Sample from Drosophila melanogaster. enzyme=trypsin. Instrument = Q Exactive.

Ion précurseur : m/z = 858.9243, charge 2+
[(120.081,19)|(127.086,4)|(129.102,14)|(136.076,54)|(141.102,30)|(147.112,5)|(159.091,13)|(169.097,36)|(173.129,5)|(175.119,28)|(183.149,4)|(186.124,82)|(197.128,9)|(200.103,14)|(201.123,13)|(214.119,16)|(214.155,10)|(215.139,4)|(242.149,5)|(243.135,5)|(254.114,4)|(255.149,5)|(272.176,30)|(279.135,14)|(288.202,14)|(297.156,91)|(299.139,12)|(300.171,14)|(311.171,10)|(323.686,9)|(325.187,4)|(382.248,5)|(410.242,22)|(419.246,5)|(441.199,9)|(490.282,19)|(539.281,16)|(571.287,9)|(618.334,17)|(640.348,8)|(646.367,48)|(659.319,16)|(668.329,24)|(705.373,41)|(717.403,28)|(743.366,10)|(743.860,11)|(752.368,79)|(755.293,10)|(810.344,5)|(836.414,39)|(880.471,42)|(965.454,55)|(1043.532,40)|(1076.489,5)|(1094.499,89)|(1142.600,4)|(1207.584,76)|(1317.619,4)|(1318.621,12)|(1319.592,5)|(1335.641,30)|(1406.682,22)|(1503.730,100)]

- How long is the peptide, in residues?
  15 amino acid residues.

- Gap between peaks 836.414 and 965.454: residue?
  Spacing 129.040 -> glutamate (E), residue mass 129.043.

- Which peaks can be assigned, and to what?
  int. PA-CO = 141.10, int. PA = 169.10, y(1) = 175.12, a(2) = 186.12, int. VP = 197.13, int. AQ = 200.10, b(2) = 214.12, int. QL-CO = 214.16, int. LE-CO = 215.14, int. QL = 242.15, int. LE = 243.14, y(2) = 288.20, int. PAQ = 297.16, b(3) = 311.17, int. PAQL = 410.24, y(3) = 419.25, y(4) = 490.28, int. PAQLE = 539.28, y(5) = 618.33, y(11)-H2O++ = 659.32, y(11)++ = 668.33, y(6) = 705.37, y(13)-H2O++ = 743.37, y(13)-NH3++ = 743.86, y(13)++ = 752.37, y(7) = 836.41, y(8) = 965.45, y(9)-H2O = 1076.49, y(9) = 1094.50, y(10) = 1207.58, y(11)-H2O = 1317.62, y(11)-NH3 = 1318.62, y(11) = 1335.64, y(12) = 1406.68, y(13) = 1503.73

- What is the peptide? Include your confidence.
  {"NVPAQLEEMSQAMIR": "99%"}

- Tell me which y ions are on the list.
  y1, y2, y3, y4, y5, y6, y7, y8, y9, y10, y11, y12 and y13.

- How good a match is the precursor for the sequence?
  The calculated m/z is 858.9240, so the error is +0.3 ppm.

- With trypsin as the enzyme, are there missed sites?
  Zero missed sites.

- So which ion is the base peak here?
  Peak m/z 1503.730 -> y(13): the last 13 residues (PAQLEEMSQAMIR), charge 1+.